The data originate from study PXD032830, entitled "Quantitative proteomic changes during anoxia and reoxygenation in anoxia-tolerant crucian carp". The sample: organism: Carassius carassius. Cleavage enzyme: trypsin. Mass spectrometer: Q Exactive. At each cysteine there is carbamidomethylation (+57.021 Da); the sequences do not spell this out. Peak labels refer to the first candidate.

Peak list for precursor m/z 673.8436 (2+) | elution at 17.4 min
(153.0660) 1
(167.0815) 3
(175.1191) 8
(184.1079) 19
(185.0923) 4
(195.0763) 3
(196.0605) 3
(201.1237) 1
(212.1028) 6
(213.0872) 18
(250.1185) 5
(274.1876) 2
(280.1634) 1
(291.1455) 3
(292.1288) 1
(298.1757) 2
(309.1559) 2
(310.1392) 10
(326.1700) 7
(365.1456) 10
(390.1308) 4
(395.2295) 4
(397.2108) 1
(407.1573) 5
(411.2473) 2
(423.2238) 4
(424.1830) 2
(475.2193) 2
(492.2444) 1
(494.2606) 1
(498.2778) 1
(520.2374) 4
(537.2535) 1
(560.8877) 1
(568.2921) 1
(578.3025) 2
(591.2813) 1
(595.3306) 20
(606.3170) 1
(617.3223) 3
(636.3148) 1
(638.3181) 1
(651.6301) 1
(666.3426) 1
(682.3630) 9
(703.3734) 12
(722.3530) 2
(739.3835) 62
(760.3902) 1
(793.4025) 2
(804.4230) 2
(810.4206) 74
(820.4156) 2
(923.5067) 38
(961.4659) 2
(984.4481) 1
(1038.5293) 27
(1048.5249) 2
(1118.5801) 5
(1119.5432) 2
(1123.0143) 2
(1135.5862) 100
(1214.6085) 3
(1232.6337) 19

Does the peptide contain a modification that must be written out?
Modifications to report: none.

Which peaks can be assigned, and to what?
- int. SP-H2O, 167.0815
- y1, 175.1191
- a2, 184.1079
- int. SP, 185.0923
- b2-NH3, 195.0763
- b2, 212.1028
- int. PD, 213.0872
- y2, 274.1876
- b3-H2O, 291.1455
- b3-NH3, 292.1288
- b3, 309.1559
- int. PPD, 310.1392
- int. PDI, 326.1700
- int. PDIA, 397.2108
- b4-NH3, 407.1573
- y3, 411.2473
- int. PPDI, 423.2238
- b4, 424.1830
- int. PPDIA, 494.2606
- y4, 498.2778
- b5-NH3, 520.2374
- b11(2+), 537.2535
- y11(2+), 568.2921
- y5-NH3, 578.3025
- b6-NH3, 591.2813
- y5, 595.3306
- y6, 682.3630
- y7-NH3, 722.3530
- y7, 739.3835
- y8-NH3, 793.4025
- y8, 810.4206
- y9, 923.5067
- y10, 1038.5293
- y11, 1135.5862
- y12, 1232.6337

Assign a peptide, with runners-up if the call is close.
  NPPDIAGSPSHVR: 99%

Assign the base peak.
At m/z 1135.5862 the ion is y11, which denotes the last 11 residues (PDIAGSPSHVR), charge 1+.

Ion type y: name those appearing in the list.
y1, y2, y3, y4, y5, y6, y7, y8, y9, y10, y11 and y12.

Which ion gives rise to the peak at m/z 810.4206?
m/z 810.4206 = y8; the last 8 residues (AGSPSHVR), charge 1+.

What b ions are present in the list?
b2, b3, b4 and b11.